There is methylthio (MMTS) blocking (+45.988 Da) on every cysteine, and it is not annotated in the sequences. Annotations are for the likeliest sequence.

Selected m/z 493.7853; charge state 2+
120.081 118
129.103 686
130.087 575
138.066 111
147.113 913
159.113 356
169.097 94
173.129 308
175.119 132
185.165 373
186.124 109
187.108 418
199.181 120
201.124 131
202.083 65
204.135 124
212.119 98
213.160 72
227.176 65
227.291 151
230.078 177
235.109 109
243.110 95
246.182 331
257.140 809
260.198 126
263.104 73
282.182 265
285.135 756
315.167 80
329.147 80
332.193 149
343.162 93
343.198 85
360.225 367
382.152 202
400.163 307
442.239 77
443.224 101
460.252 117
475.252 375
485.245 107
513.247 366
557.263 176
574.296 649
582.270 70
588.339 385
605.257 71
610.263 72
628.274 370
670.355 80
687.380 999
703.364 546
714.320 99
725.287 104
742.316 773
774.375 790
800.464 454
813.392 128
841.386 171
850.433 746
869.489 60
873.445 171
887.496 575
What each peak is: y1-H2O (129.103), y1-NH3 (130.087), y1 (147.113), a2 (159.113), b2-H2O (169.097), y2-H2O (186.124), b2 (187.108), y2 (204.135), b3-H2O (282.182), y3-NH3 (315.167), y3 (332.193), y4-H2O (442.239), y4-NH3 (443.224), y4 (460.252), y5-NH3 (557.263), y5 (574.296), y6-NH3 (670.355), y6 (687.380), y7 (800.464), y8-H2O (869.489), y8 (887.496)
Match: VSILNQQGK (secure, 99%)
Modifications: none; Chemical formula: C42H75N13O14; Precursor mass error: +0.4 ppm; Share of listed intensity explained: 40%

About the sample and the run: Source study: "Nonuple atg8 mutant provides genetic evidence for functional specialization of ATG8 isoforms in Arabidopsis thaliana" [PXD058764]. In terms of species, the sample is from Arabidopsis thaliana. Experimental condition: strain: Col-0; material: seedlings, 7-day-old; extract: streptavidin pull-down of biotinylated proteins, on-bead trypsin digest. Proteolysis was carried out with trypsin. The instrument in this experiment was Orbitrap Exploris 480; ions were fragmented by HCD.